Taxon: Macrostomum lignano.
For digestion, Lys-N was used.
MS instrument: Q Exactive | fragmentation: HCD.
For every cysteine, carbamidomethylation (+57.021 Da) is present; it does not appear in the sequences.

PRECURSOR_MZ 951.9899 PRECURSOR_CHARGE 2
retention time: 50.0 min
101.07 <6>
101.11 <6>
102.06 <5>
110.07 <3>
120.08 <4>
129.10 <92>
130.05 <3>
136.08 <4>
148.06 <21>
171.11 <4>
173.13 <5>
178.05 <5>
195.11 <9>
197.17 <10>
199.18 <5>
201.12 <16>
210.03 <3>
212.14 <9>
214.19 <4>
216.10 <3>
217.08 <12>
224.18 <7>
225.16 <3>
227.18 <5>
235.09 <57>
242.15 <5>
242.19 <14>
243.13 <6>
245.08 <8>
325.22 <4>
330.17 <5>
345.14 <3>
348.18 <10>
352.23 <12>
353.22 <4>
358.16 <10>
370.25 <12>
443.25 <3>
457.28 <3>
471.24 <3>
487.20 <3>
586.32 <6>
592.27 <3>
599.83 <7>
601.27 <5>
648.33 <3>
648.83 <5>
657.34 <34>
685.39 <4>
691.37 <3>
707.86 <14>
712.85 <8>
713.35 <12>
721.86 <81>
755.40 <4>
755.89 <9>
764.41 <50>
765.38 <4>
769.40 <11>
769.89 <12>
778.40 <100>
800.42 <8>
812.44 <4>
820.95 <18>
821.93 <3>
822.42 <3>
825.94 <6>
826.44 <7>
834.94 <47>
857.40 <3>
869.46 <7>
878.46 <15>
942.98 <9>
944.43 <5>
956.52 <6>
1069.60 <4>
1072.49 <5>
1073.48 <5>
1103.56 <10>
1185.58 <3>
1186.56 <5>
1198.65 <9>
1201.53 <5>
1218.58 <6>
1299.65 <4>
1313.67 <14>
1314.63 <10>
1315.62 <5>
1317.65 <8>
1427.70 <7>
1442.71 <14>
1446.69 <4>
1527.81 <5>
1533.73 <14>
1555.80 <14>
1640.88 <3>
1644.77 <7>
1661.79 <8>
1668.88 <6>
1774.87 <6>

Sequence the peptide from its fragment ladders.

The precursor at m/z 951.9899, charge 2+, has a neutral mass of 1901.965 Da.

Take water plus a proton (19.018) as the start and read the y series from the C-terminus:
y1 148.06: +129.04 = E
y2 235.09: +87.03 = S
y3 348.18: +113.09 = L/I
y 1103.56: +755.38 = a gap of unknown composition
y 1218.58: +115.02 = D
y 1317.65: +99.07 = V
y 1446.69: +129.04 = E
y 1533.73: +87.04 = S
y 1661.79: +128.06 = Q
y 1774.87: +113.08 = L/I
Step from the last y ion to MH+: 128.10 = K

The b series is read from the N-terminus and starts from a proton (1.007):
b2 242.19: +241.18 = a mass that would fit K + L/I
b3 370.25: +128.06 = Q
b4 457.28: +87.03 = S
b5 586.32: +129.04 = E
b6 685.39: +99.07 = V
b7 800.42: +115.03 = D
b8 956.52: +156.10 = R
b9 1069.60: +113.08 = L/I
b10 1198.65: +129.05 = E
b11 1313.67: +115.02 = D
b12 1442.71: +129.04 = E
b13 1555.80: +113.09 = L/I
b14 1668.88: +113.08 = L/I
Going from the last b ion to the whole peptide (MH+ minus water): 216.08 = a mass that would fit D + T, or E + S

Match = KLQSEVDRLEDELLSE, mass (calc.) = 1901.958 Da. The steps do not tell L from I, so the letters chosen there are not shown by the ladders.

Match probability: 0.99
Fragment annotation: 101.07 imm Q, 101.11 a1, 102.06 imm E, 130.05 y1-H2O, 148.06 y1, 173.13 LS-CO internal, 199.18 LL-CO internal, 201.12 LS internal, 214.19 a2, 216.10 QS internal, 217.08 y2-H2O, 224.18 b2-H2O, 225.16 b2-NH3, 227.18 LL internal, 235.09 y2, 242.15 LQ internal, 242.19 b2, 243.13 LE internal, 245.08 ED internal, 330.17 y3-H2O, 345.14 QSE internal, 348.18 y3, 352.23 b3-H2O, 353.22 b3-NH3, 358.16 LED internal, 370.25 b3, 443.25 y4-H2O, 457.28 b4, 471.24 DELL internal, 487.20 LEDE internal, 586.32 b5, 599.83 b10(2+), 648.33 b11-H2O(2+), 648.83 b11-NH3(2+), 657.34 b11(2+), 685.39 b6, 712.85 b12-H2O(2+), 713.35 b12-NH3(2+), 721.86 b12(2+), 769.40 b13-H2O(2+), 769.89 b13-NH3(2+), 778.40 b13(2+), 800.42 b7, 825.94 b14-H2O(2+), 826.44 b14-NH3(2+), 834.94 b14(2+), 869.46 b15-H2O(2+), 878.46 b15(2+), 942.98 precursor-H2O(2+), 956.52 b8, 1069.60 b9, 1103.56 y9, 1198.65 b10, 1218.58 y10, 1299.65 y11-H2O, 1313.67 b11, 1317.65 y11, 1442.71 b12, 1446.69 y12, 1527.81 a13, 1533.73 y13, 1555.80 b13, 1640.88 a14, 1644.77 y14-NH3, 1661.79 y14, 1668.88 b14, 1774.87 y15